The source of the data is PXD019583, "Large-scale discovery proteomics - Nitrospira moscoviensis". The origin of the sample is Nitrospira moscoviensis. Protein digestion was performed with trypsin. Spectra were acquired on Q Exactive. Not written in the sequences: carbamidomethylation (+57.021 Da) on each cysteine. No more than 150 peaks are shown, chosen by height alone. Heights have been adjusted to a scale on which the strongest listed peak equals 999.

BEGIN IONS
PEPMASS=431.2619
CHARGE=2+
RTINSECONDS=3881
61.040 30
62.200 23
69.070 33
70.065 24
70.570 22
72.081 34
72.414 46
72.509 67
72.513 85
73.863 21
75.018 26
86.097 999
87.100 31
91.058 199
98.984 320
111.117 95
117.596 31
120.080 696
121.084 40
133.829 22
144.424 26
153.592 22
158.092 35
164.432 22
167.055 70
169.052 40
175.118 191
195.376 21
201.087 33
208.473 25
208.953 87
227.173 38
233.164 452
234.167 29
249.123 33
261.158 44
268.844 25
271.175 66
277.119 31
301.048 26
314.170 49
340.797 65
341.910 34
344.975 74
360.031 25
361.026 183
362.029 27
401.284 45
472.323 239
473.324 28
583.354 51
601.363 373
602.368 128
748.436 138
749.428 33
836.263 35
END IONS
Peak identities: 175.118 -> y1 | 401.284 -> y3 | 472.323 -> y4 | 601.363 -> y5 | 748.436 -> y6 | 261.158 -> b2 | 158.092 -> y1-NH3 | 271.175 -> y2-NH3 | 583.354 -> y5-H2O | 233.164 -> a2 | 201.087 -> internal-EA | 227.173 -> internal-LL | 249.123 -> internal-FE-CO | 277.119 -> internal-FE | 314.170 -> internal-EAL | 86.097 -> imm L/I | 120.080 -> imm F | 87.100 -> imm L/I isotope | 121.084 -> imm F isotope | 234.167 -> a2 isotope | 473.324 -> y4 isotope | 602.368 -> y5 isotope
Suggested sequence: LFEALLR
Match confidence: 99%
Modifications: none | Chemical formula: C41H68N10O10 | Precursor error: -3.2 ppm | Explained intensity: 66% | Protein: gamma-glutamyl-gamma-aminobutyrate hydrolase (NITMOv2_0185, A0A0K2G6R9) | Residues: 233-239 | Species: Nitrospira moscoviensis | Order not fixed by the main ion series: none